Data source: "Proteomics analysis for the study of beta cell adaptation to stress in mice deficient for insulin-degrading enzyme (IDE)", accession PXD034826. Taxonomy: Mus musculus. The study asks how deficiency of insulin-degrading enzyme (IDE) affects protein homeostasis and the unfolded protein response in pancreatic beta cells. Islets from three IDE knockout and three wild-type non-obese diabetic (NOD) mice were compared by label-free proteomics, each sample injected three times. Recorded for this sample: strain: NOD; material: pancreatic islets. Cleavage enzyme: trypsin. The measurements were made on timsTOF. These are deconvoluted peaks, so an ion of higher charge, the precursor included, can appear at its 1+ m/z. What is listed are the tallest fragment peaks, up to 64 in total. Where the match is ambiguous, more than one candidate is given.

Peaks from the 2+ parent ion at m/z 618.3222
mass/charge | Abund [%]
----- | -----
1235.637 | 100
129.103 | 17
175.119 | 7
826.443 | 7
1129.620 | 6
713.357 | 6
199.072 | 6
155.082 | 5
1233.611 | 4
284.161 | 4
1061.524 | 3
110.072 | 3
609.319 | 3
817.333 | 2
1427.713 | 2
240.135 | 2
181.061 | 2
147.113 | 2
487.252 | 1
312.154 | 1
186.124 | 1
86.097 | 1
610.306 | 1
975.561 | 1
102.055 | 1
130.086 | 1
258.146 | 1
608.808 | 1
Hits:
  KELGNAGYEVR [0.35]
  GKLEEQKPER and a sodium ion in place of a proton (+21.982 Da), position not fixed by the fragments [0.05]
  anything else [0.60]
Explained peaks (first sequence):
86.10 L/I immonium
102.06 E immonium
175.12 y1+
240.14 b2-H2O+
258.15 b2+
609.32 precursor-H2O++
1061.52 b10+
1235.64 precursor+